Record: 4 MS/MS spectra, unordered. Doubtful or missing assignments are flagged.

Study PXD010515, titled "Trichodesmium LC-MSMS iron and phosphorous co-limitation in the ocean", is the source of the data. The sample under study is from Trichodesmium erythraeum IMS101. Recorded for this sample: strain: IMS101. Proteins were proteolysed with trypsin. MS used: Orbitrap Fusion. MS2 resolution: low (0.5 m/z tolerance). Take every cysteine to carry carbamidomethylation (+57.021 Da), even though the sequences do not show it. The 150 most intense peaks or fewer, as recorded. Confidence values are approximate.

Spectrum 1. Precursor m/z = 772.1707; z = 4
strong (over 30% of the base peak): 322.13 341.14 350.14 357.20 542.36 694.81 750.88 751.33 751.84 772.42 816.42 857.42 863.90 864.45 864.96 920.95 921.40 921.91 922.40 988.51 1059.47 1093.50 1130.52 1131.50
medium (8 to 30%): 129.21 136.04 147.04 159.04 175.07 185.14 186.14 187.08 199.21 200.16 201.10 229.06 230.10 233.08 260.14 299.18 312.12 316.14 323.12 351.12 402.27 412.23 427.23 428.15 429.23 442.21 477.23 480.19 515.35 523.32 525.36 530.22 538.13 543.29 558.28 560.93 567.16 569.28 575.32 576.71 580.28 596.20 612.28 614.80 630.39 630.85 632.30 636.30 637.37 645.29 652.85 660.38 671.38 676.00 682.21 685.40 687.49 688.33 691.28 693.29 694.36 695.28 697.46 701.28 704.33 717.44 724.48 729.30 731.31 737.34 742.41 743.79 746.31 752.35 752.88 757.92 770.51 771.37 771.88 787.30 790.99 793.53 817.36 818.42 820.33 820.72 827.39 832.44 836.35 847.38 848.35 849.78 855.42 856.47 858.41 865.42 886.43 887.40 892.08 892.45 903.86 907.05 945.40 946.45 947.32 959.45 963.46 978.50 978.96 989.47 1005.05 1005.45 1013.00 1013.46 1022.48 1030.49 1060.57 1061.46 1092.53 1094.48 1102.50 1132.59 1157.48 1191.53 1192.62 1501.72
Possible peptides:
#1 VAQQEKPGAIHIDLPENIAAMSVEGKPLK isolated at M+2 (confidence 98%)
Identified fragments: b17^2+ = 921.40; b14^2+ = 750.88; y8 = 857.42; b16^2+ = 864.45; y3 = 357.20; y10 = 1059.47; y11 = 1130.52; y5 = 542.36; y9 = 988.51; b13^2+ = 694.81; y8 isotope = 858.41; b11^2+ = 580.28; y6 = 671.38; y10 isotope = 1060.57; y1 = 147.04; b4 = 427.23; b19^2+ = 1013.00; b22^2+ = 1157.48; b3 = 299.18; b10 = 1022.48; b8-H2O = 820.33; b10-NH3 = 1005.45; y2 = 260.14

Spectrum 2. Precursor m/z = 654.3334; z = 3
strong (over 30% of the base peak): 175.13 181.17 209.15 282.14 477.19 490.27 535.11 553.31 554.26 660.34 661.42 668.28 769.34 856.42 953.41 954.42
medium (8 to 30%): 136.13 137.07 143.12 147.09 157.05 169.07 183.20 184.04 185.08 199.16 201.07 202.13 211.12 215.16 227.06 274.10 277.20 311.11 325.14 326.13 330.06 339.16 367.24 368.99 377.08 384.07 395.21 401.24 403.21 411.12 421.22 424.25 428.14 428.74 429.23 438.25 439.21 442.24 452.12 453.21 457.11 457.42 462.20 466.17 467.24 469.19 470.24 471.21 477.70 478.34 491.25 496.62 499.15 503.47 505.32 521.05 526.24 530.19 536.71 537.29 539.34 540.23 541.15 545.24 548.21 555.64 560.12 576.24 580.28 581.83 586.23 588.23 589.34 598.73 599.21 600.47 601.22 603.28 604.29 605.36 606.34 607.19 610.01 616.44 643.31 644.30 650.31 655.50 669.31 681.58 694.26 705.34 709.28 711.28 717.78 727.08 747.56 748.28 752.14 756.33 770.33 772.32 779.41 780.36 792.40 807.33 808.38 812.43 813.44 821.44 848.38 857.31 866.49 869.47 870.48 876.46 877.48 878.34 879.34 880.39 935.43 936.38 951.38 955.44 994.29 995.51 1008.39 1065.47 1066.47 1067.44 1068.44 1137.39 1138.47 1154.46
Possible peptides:
#1 HAPAILGFSNPSTN[Deamidated]SYKR (confidence 95%)
Identified fragments: y4 = 553.31; y8 = 953.41; b2 = 209.15; b7 = 660.34; y8 isotope = 954.42; y5 = 668.28; y4 isotope = 554.26; b5 = 490.27; y1 = 175.13; y8^2+ = 477.19; y6 = 769.34; a2 = 181.17; y7 = 856.42; imm. Y = 136.13; y8-H2O = 935.43; b6 = 603.28; y7 isotope = 857.31; y10 = 1154.46; y8-H2O isotope = 936.38; y5-H2O = 650.31

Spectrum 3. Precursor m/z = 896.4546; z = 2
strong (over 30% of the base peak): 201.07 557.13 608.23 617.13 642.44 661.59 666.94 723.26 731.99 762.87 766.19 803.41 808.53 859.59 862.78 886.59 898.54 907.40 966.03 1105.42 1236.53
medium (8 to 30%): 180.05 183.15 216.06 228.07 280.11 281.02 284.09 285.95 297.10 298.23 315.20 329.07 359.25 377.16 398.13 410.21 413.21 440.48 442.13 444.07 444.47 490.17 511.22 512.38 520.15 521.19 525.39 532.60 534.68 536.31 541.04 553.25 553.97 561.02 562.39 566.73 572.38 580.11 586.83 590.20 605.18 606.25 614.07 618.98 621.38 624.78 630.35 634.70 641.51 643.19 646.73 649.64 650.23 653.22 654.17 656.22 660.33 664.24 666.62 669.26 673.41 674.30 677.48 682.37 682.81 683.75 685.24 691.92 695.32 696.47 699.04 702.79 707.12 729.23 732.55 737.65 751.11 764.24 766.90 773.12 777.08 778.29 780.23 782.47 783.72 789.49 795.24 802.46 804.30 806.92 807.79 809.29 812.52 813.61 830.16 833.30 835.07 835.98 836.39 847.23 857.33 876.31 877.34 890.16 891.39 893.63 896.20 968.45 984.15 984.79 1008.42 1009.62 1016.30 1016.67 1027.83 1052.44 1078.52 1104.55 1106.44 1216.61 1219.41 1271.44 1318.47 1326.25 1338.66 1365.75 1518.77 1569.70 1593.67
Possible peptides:
#1 VTNIEN[Deamidated]NVVTVSSGETK (confidence 50%)
#2 VTNIENN[Deamidated]VVTVSSGETK (confidence 40%)
Identified fragments, taking the likeliest candidate: y8 = 808.53; y9 = 907.40; y6 = 608.23; b2 = 201.07; b5 = 557.13; b3-H2O = 297.10; b6-H2O = 654.17; y13^2+ = 682.81; b4-H2O = 410.21; y6-H2O = 590.20; y5 = 521.19; b2-H2O = 183.15; b3 = 315.20; y3 = 377.16

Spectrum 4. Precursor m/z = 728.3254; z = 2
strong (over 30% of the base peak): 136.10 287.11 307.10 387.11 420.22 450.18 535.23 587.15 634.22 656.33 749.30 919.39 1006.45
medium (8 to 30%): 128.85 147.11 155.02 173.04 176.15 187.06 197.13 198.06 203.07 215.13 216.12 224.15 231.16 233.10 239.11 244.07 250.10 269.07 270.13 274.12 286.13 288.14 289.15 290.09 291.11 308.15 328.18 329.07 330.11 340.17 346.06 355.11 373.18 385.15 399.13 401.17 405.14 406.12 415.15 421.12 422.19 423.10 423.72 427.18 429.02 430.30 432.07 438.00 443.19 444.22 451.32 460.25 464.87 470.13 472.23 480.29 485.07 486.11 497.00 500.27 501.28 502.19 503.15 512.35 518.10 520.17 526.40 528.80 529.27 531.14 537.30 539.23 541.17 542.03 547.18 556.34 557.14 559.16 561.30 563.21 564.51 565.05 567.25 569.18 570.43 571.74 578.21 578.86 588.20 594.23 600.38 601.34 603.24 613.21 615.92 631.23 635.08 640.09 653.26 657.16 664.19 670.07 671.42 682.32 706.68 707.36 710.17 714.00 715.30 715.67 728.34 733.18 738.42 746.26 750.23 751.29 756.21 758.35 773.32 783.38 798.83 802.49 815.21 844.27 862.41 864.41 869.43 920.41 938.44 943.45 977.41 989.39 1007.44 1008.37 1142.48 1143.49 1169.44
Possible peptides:
#1 N[Deamidated]GNYSGIDVDICK (confidence 95%)
Identified fragments: y2 = 307.10; b3 = 287.11; y9 = 1006.45; y8 = 919.39; y5 = 634.22; y3 = 420.22; y4 = 535.23; y6 = 749.30; imm. Y = 136.10; b4 = 450.18; b2 = 173.04; y8 isotope = 920.41; y6 isotope = 750.23; b5-NH3 = 520.17; y9 isotope = 1007.44; y2-NH3 = 290.09; y1 = 147.11; y5 isotope = 635.08; y10 = 1169.44; y2-H2O = 289.15; b3-H2O = 269.07; b4 isotope = 451.32; b7 = 707.36; y7 = 862.41; y3 isotope = 421.12; b2-H2O = 155.02; b6 = 594.23